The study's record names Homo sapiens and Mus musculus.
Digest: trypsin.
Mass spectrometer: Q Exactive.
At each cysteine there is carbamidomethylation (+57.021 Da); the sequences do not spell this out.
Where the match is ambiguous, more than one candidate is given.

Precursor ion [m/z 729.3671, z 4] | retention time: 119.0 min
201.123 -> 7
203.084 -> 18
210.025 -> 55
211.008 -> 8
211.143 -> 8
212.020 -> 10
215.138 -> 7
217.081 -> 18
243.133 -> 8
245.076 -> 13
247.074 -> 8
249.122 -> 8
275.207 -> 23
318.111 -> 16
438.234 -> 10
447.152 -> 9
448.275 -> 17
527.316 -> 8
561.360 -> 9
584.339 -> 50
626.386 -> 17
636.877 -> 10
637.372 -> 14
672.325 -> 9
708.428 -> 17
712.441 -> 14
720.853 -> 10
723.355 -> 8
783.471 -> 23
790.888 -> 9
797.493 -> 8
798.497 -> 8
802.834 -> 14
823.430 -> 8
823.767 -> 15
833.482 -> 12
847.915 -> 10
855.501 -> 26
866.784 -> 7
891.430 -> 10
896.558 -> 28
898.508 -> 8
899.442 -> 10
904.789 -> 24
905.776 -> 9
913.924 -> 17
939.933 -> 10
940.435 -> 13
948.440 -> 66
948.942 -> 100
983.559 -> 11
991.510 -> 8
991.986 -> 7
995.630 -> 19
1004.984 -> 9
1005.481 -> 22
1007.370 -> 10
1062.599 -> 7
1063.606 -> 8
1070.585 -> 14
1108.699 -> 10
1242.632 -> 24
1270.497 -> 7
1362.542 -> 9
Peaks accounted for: 584.339 -> y5, 896.558 -> y8, 904.789 -> y24 3+, 275.207 -> y2, 783.471 -> y7, 995.630 -> y9, 203.084 -> b2, 318.111 -> b3, 823.767 -> y22 3+ M+1, 712.441 -> y6, 833.482 -> y15 2+, 1108.699 -> y10, 1007.370 -> b9, 438.234 -> internal KPPD, 447.152 -> b4, 823.430 -> y22 3+
Call: AMDEMN(deam)GKEIEGEEIEIVLAKPPDKK
Match confidence: 0.80